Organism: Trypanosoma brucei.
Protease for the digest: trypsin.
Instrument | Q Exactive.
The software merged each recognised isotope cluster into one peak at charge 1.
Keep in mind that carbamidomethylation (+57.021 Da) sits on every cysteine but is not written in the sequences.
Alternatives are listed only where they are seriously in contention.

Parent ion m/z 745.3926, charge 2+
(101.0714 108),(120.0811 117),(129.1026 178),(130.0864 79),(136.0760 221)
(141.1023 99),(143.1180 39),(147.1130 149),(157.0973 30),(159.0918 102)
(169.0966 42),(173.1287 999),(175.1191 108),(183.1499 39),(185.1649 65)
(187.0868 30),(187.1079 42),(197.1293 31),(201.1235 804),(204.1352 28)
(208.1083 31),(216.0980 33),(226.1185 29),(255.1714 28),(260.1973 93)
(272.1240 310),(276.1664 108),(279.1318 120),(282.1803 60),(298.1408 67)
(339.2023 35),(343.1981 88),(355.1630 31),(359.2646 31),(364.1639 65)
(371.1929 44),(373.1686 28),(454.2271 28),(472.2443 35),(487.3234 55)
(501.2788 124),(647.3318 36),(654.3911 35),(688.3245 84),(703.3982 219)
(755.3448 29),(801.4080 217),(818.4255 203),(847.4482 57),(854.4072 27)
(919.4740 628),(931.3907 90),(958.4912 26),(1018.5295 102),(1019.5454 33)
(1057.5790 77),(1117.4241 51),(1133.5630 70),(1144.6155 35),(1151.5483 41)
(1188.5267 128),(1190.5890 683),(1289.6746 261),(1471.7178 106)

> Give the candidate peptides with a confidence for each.
SIVGDVTDSEQVLK
Confidence: 99%
Not ruled out: -

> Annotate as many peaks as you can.
147.1130 = y1 | 260.1973 = y2 | 359.2646 = y3 | 487.3234 = y4 | 703.3982 = y6 | 818.4255 = y7 | 919.4740 = y8 | 1133.5630 = y10 | 1190.5890 = y11 | 201.1235 = b2 | 472.2443 = b5 | 129.1026 = y1-H2O | 130.0864 = y1-NH3 | 282.1803 = b3-H2O | 339.2023 = b4-H2O | 454.2271 = b5-H2O | 173.1287 = a2 | 157.0973 = int VG | 272.1240 = int VGD | 371.1929 = int VGDV | 373.1686 = int GDVT | 101.0714 = immonium Q

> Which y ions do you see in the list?
y1, y2, y3, y4, y6, y7, y8, y10 and y11.

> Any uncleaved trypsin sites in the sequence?
Missed sites: 0.